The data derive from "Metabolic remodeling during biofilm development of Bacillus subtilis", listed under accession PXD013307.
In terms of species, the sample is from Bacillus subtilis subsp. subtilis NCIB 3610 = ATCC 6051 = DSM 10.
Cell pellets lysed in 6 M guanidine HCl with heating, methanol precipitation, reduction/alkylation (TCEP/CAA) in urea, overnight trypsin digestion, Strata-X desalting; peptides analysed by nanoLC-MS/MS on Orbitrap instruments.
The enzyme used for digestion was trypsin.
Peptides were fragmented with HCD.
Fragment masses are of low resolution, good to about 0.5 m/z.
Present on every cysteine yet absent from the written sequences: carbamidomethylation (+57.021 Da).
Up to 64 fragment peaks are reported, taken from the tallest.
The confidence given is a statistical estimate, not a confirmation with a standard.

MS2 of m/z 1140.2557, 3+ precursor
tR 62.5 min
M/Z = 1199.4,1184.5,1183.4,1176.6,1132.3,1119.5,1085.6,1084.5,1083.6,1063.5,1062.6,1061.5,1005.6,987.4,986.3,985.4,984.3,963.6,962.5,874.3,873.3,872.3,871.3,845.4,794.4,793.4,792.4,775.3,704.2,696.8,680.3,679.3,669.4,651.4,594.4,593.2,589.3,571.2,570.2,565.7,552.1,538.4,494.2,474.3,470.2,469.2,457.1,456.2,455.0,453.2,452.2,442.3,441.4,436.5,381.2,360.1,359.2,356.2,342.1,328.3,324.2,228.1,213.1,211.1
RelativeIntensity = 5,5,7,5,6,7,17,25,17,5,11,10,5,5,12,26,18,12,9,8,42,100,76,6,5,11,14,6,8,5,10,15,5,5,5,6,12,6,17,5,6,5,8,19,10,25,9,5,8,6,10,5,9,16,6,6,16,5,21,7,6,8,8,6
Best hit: KLNIPIIGIVDTNCDPDEIDVVIPAN[Deamidated]DDAIR (prob. 98%)
Monoisotopic mass: 3417.7338 Da
Precursor error: +3.4 ppm
Explained intensity: 56%
Cleavages seen: 15 of 30
Protein: Small ribosomal subunit protein uS2 (rpsB, P21464)
Location: 178-208
Organism: Bacillus subtilis
Measured neutral mass: 3417.745 Da
Residues whose order the peaks leave open: K1-N3, P5-I6, G8-I9, V10-D11, T12-D20, A29-R31
Peak labels:
- 328.3: a3
- 342.1: y3-NH3
- 356.2: b3
- 359.2: y3
- 452.2: b4-NH3
- 457.1: y4-NH3
- 469.2: b4
- 470.2: b4 iso1
- 474.3: y4
- 589.3: y5
- 651.4: a6
- 679.3: b6
- 704.2: y6
- 775.3: y7
- 792.4: b7
- 872.3: y8
- 873.3: y8 iso1
- 962.5: b9
- 985.4: y9
- 986.3: y9 iso1
- 1061.5: b10 or b19++
- 1062.6: y19-H2O++
- 1084.5: y10
- 1085.6: y10 iso1
- 1176.6: b11
- 1183.4: y11
- 1184.5: y11 iso1